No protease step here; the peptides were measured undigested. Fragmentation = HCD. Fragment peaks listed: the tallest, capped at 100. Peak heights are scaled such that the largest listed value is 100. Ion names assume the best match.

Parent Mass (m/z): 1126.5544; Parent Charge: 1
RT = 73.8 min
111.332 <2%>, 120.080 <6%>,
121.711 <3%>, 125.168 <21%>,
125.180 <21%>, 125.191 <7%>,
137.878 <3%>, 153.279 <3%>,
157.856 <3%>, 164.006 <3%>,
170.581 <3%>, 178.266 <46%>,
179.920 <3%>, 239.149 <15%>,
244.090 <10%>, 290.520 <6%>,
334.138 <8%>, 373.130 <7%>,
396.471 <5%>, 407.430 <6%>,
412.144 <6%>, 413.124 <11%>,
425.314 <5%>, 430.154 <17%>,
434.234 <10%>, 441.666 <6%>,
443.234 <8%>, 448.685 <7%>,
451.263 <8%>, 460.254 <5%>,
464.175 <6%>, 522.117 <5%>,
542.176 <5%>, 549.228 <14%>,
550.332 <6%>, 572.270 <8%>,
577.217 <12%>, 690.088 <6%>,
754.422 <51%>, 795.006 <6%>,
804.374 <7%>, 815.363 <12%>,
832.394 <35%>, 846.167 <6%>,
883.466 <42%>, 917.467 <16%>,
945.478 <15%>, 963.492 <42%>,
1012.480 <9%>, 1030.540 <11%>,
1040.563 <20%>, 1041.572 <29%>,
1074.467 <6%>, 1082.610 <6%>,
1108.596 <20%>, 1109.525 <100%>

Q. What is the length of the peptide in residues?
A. It has 9 residues.

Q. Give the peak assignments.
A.
120.080 Imm-F
244.090 b2
334.138 int. EGF
373.130 b3
412.144 b4-H2O
413.124 b4-NH3
430.154 b4
451.263 y3
549.228 a5
550.332 y4
577.217 b5
754.422 y6
815.363 b7-NH3
832.394 b7
883.466 y7
945.478 b8
1109.525 p-NH3

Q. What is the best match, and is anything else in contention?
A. {"NEEGFVRLY": "99%"}

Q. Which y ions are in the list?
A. y3, y4, y6 and y7.

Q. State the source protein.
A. Denticleless protein homolog (DTL, Q9NZJ0), residues 71 to 79.

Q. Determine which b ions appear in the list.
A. b2, b3, b4, b5, b7 and b8.